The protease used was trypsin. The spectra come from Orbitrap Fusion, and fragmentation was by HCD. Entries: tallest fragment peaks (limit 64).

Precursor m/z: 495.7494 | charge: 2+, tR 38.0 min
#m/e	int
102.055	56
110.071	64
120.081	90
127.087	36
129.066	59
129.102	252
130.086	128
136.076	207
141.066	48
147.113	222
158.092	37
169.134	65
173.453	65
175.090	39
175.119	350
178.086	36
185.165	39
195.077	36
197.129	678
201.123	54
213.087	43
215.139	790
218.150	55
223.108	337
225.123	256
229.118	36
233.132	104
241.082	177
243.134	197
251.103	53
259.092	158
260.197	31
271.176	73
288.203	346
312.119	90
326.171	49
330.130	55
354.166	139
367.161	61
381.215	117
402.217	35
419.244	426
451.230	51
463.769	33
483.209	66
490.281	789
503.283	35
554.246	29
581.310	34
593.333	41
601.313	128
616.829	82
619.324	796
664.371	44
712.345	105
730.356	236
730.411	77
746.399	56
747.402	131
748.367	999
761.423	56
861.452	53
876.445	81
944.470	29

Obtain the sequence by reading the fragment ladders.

Neutral mass 989.484 Da (precursor m/z 495.7494, 2+).

The y series is read from the C-terminus and starts from water plus a proton (19.018):
y1 175.119: +156.101 = R
y2 288.203: +113.084 = L/I
y3 419.244: +131.041 = M
y4 490.281: +71.037 = A
y5 619.324: +129.043 = E
y6 748.367: +129.043 = E
y7 861.452: +113.085 = L/I
Taking the last y ion from MH+ leaves 129.04 = E

The peptide assignment is ELEEAMLR, for which the calculated mass is 989.485 Da. The ladders do not distinguish L from I.

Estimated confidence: high
Matched peaks: 102.055: a1, 158.092: y1-NH3, 175.119: y1, 215.139: a2, 225.123: b2-H2O, 241.082: EE-H2O internal, 243.134: b2, 259.092: EE internal, 271.176: y2-NH3, 288.203: y2, 312.119: EEA-H2O internal, 330.130: EEA internal, 354.166: b3-H2O, 402.217: y3-NH3, 419.244: y3, 483.209: b4-H2O, 490.281: y4, 554.246: b5-H2O, 601.313: y5-H2O, 619.324: y5, 730.356: y6-H2O, 748.367: y6, 861.452: y7